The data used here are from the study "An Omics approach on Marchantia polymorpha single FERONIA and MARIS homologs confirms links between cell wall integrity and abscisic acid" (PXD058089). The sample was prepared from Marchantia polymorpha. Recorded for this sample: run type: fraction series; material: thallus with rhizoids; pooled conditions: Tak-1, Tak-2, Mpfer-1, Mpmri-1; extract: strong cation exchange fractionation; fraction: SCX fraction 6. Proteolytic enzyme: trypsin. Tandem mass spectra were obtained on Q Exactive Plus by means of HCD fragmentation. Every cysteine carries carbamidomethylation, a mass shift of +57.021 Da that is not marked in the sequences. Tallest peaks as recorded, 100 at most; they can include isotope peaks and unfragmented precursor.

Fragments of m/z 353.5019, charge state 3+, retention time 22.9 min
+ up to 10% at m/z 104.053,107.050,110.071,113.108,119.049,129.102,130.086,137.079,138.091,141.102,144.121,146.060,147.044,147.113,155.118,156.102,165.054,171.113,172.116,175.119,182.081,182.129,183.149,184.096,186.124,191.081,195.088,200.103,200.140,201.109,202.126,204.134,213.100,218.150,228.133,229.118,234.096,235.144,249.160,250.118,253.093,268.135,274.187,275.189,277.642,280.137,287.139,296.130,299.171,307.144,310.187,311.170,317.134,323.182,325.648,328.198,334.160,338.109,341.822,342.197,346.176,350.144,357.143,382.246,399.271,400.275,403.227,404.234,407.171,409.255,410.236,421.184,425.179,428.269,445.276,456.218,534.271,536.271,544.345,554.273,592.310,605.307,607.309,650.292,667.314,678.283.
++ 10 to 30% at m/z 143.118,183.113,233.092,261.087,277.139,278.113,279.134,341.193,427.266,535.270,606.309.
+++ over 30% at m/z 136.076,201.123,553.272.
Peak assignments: imm(H) = 110.071 | y1-18 = 129.102 | y1-17 = 130.086 | imm(Y) = 136.076 | imm(Y)+i = 137.079 | y1 = 147.113 | y2-18 = 186.124 | internal HG = 195.088 | a2 = 201.123 | a2+i = 202.126 | y2 = 204.134 | b2 = 229.118 | internal YN-28 = 250.118 | internal DH = 253.093 | y5-18^2 = 268.135 | y5^2 = 277.139 | y5^2+i = 277.642 | internal YN = 278.113 | y3-18 = 323.182 | y6-17^2 = 325.648 | y6^2 = 334.160 | y3 = 341.193 | y3+i = 342.197 | internal PDH = 350.144 | y4 = 456.218 | y5 = 553.272 | y5+i = 554.273 | y6-17 = 650.292 | y6 = 667.314
Plausible peptides:
* DLYNPDHGK | 0.99
Calculated monoisotopic mass: 1057.4829 Da
Error: +0.9 ppm
Explained intensity: 52%
Bond coverage: 7 of 8
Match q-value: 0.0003
Protein: sulfate adenylyltransferase (AXG93_2767s1070, A0A176VUX1)
Position in protein: 400-408
Order taken from the database: D1-L2